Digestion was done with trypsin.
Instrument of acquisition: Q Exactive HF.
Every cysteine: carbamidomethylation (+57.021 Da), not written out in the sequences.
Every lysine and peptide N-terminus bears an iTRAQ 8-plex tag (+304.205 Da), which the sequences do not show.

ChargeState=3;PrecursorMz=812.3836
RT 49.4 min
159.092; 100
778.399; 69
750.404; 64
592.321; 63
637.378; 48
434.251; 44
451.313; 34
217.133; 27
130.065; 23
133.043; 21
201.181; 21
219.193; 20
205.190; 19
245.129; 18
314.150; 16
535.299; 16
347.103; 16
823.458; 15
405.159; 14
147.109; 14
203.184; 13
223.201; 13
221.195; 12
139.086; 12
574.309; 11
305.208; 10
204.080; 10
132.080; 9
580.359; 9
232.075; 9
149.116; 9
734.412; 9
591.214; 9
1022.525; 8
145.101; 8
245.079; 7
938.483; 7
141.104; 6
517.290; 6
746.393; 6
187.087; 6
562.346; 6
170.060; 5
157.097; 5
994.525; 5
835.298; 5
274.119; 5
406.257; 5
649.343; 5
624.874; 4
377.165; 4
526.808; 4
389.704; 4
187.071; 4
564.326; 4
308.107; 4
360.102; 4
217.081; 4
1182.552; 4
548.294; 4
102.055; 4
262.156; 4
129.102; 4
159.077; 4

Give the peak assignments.
mz,ion
102.055,E immonium
133.043,C(cam) immonium
159.077,TG internal
159.092,W immonium
187.071,AD internal
204.080,CA-CO internal
217.133,PF-CO internal
232.075,CA internal
245.129,PF internal
305.208,intact tag
308.107,FC internal
347.103,CAD internal
360.102,DED internal
405.159,PFC internal
406.257,a1
434.251,b1
451.313,y1
517.290,b2-H2O
535.299,b2
562.346,y2-H2O
564.326,a3
574.309,b3-H2O
580.359,y2
592.321,b3
637.378,y3
750.404,a4
778.399,b4
823.458,y4
938.483,y5
994.525,a6
1022.525,b6
1182.552,b7

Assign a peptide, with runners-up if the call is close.
ETGWPFCADEDWGEK
How sure: 0.99
Competing matches: none close

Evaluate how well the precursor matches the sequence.
The calculated m/z comes out at 812.3860, for an error of -2.9 ppm.